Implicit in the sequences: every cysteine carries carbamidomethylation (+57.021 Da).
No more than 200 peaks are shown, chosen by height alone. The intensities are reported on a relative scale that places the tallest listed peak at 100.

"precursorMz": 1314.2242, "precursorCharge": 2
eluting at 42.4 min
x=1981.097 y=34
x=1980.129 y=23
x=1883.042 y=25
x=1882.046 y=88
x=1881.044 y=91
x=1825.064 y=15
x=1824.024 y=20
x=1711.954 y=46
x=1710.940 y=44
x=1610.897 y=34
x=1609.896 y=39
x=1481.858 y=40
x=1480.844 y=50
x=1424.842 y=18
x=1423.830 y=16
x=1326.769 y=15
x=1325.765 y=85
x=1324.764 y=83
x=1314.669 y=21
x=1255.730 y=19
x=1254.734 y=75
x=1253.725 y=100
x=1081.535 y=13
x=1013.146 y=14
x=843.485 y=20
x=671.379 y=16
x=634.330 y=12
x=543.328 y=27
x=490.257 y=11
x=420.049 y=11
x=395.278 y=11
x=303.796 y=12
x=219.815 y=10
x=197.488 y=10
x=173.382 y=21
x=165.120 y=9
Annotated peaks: 1253.73 [y13], 1881.04 [y20], 1882.05 [y20 iso1], 1325.77 [y14 iso1], 1324.76 [y14], 1254.73 [y13 iso1], 1480.84 [y16], 1711.95 [y18 iso1], 1710.94 [y18], 1481.86 [y16 iso1], 1609.90 [y17], 1610.90 [y17 iso1], 543.33 [y5], 1883.04 [y20 iso2], 1980.13 [y21], 1824.02 [y19], 1255.73 [y13 iso2], 1424.84 [y15 iso1], 1423.83 [y15], 671.38 [y7], 1326.77 [y14 iso2]
Rank 1: LTNGVYVGLTEGVAPTVLTAGAPAVTR
ID confidence: 0.90
Modified residues: none
Calculated mass: 2626.4330 Da
Share of listed intensity explained: 81%
Cleavages seen: 11 of 26
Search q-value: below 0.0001
From protein: N-acetylglucosaminyl-diphospho-decaprenol L-rhamnosyltransferase (wbbL1, A0A0D8FXU0)
Precursor neutral mass: 2626.434 Da
Residues the ladder does not order: L1-Y6, P15-A20, G21-A22, P23-R27

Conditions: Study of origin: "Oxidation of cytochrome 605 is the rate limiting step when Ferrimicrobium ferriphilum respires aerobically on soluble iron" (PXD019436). The sample was obtained from Ferrimicrobium acidiphilum DSM 19497. Proteolysis was carried out with trypsin. Acquired on Orbitrap Fusion with HCD.